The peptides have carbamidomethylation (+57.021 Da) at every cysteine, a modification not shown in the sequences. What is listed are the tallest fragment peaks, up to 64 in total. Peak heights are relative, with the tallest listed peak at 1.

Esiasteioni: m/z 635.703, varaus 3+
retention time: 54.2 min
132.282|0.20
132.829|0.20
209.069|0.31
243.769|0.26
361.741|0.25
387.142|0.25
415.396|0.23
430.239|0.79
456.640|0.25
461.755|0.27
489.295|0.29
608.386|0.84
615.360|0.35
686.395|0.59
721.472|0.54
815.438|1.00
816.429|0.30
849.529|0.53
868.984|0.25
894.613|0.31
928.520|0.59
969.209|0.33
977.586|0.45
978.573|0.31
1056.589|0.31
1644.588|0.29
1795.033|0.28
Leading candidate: GRPIALLQQIEAGKPGTR (confidence 90%)
Modified residues: none
Matched intensity: 59%
Bonds covered: 8 of 17
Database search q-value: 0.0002
From protein: Antitoxin (NITMOv2_3282, A0A0K2GFD6)
Taxon: Nitrospira moscoviensis
Observed mass: 1904.087 Da
Residues whose order the peaks leave open: G1-L6, G13-K14, P15-R18
Fragment annotation: y4 430.24, b9++ 489.30, b6 608.39, y6 615.36, y7 686.40, b7 721.47, y8 815.44, b8 849.53, y9 928.52, b9 977.59, y10 1056.59

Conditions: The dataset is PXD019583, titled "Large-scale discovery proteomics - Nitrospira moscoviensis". The sample material stems from Nitrospira moscoviensis. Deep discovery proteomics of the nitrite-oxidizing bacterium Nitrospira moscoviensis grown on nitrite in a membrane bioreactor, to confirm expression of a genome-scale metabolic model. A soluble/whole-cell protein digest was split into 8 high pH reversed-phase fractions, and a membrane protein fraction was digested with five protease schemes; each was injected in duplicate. Sample details: run type: fraction series; strain: M-1; genome: NZ_CP011801.1; material: cells; medium: NOB mineral salts medium with nitrite; setting: membrane bioreactor, steady state; extract: soluble protein fraction, high pH reversed-phase fractionated; fraction: high pH fraction 7. enzyme=trypsin. Instrument used: Q Exactive.